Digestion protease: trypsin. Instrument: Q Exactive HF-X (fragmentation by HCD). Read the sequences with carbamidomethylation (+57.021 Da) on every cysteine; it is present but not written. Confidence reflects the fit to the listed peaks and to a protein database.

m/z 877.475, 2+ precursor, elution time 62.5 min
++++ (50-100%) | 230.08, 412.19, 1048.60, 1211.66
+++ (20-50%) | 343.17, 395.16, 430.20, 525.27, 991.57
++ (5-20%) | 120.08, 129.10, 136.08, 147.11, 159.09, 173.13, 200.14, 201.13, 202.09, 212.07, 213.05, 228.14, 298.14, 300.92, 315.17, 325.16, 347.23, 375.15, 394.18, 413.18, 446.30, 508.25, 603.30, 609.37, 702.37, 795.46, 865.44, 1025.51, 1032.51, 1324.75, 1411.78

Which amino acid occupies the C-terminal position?
Lysine, i.e. K.

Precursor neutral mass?
Mass (neutral) 1752.935 Da, computed as (m/z − 1.00728) × 2.

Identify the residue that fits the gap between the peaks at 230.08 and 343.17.
A difference of 113.09 is observed; it matches leucine or isoleucine (L/I), residue mass 113.08.

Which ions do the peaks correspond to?
147.11 is y1, 347.23 is y3, 446.30 is y4, 609.37 is y5, 795.46 is y6, 991.57 is y8, 1048.60 is y9, 1211.66 is y10, 1324.75 is y11, 1411.78 is y12, 230.08 is b2, 343.17 is b3, 430.20 is b4, 129.10 is y1-H2O, 212.07 is b2-H2O, 213.05 is b2-NH3, 325.16 is b3-H2O, 412.19 is b4-H2O, 525.27 is b5-H2O, 202.09 is a2, 315.17 is a3, 173.13 is internal LS-CO, 200.14 is internal NL-CO, 201.13 is internal LS, 228.14 is internal NL, 136.08 is immonium Y, 159.09 is immonium W

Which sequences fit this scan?
* DNLSIYGPVWYVSLK - confident, 99%

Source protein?
Two-component system regulatory protein YycI (yycI, A0AAW9K238, Carnobacterium maltaromaticum), residues 241 to 255.

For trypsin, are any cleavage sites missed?
There are none.

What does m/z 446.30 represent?
Peak m/z 446.30 -> y4: the last 4 residues (VSLK), charge 1+.